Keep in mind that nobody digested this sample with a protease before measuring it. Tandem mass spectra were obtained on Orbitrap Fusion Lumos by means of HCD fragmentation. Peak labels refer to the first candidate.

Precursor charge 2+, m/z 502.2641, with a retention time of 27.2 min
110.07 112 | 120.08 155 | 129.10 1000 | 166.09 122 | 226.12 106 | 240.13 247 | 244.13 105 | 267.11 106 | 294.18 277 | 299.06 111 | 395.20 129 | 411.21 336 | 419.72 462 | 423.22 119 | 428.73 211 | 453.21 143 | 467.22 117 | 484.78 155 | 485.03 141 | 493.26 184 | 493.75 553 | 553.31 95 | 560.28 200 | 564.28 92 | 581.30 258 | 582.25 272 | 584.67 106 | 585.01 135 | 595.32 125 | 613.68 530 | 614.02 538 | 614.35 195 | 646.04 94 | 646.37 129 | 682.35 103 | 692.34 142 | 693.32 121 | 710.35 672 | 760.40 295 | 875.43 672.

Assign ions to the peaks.
* 710.35 = b6
* 875.43 = y7
* 493.75 = precursor-NH3++
* 419.72 = b7++
* 411.21 = b7-NH3++
* 760.40 = y6
* 294.18 = y2
* 581.30 = b5
* 560.28 = y4
* 493.26 = precursor-H2O++
* 120.08 = immonium F
* 453.21 = DSLH internal
* 692.34 = b6-H2O
* 395.20 = HEK internal
* 166.09 = y1
* 693.32 = b6-NH3
* 423.22 = y3
* 467.22 = SLHE internal
* 110.07 = immonium H
* 267.11 = HE internal
* 226.12 = b2-H2O
* 244.13 = b2
* 682.35 = a6
* 553.31 = a5
* 564.28 = b5-NH3

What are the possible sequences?
#1 KDSLHEKF | 99%

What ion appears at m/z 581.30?
The peak at m/z 581.30 belongs to b5, i.e. the first 5 residues (KDSLH), charge 1+.

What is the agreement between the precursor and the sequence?
With a calculated m/z of 502.2640, the error comes to +0.2 ppm.

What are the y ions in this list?
y1, y2, y3, y4, y6 and y7.

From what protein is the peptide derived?
Ras GTPase-activating-like protein IQGAP1 (IQGAP1, P46940), residues 1168 to 1175.